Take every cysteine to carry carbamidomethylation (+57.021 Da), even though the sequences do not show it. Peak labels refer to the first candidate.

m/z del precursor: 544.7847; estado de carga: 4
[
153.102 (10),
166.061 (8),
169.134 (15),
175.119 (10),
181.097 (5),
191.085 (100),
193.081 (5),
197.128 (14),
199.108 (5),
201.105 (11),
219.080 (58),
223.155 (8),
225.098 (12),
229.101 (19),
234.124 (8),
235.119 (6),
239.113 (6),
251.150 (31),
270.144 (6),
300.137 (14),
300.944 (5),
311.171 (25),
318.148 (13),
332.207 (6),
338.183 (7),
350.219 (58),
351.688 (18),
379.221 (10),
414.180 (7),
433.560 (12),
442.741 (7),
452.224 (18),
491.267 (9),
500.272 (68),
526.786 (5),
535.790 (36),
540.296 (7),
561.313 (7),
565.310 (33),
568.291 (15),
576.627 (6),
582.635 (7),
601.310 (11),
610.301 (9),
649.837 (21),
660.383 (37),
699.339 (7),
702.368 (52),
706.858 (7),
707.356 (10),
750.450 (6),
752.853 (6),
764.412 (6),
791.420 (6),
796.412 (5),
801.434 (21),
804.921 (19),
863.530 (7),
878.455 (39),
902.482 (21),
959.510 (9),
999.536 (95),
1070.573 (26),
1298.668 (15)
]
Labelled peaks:
191.085 a2
999.536 y8
500.272 y8^2
219.080 b2
350.219 internal-VLH
702.368 y5
878.455 b8
535.790 y9^2
565.310 y4
251.150 internal-LH
1070.573 y9
311.171 internal-PVN
649.837 y11^2
801.434 y6
902.482 y7
804.921 y14^2
229.101 internal-PM
351.688 y5^2
452.224 y3
1298.668 y11
169.134 internal-PV-CO
568.291 b5
300.137 b3-H2O
197.128 internal-PV
318.148 b3
433.560 y11^3
201.105 internal-PM-CO
601.310 y10^2
175.119 y1
707.356 y12^2 isotope
491.267 y8-H2O^2
610.301 internal-PVNPMA
223.155 internal-LH-CO
582.635 y15^3
414.180 internal-NPMA
338.183 y2
442.741 y7-H2O^2
706.858 y12^2
540.296 a5
764.412 b7
270.144 internal-APT
235.119 internal-HP
526.786 y9-H2O^2
181.097 internal-PT-H2O
199.108 internal-PT
796.412 y14-NH3^2
Top hit: SMVLHPVNPMAPTVHLNYR (99%)
PTMs: none
Molecular formula: C97H154N28O25S2
Calculated mass: 2175.1081 Da
Precursor mass error: +0.7 ppm
Intensity explained: 86%
Bond coverage: 16 of 18
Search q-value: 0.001
Neutral mass: 2175.110 Da
Termini: one end was not made by the enzyme
Order taken from the database: S1-M2, P6-V7

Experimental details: Recorded for this sample: organism: Botrytis cinerea; strain: B05.10; material: mycelium; genotype: wild type; medium: YEPD; extract: anti-lactyllysine enriched tryptic peptides. Proteolysis was carried out with trypsin. Measured on Q Exactive HF (HCD).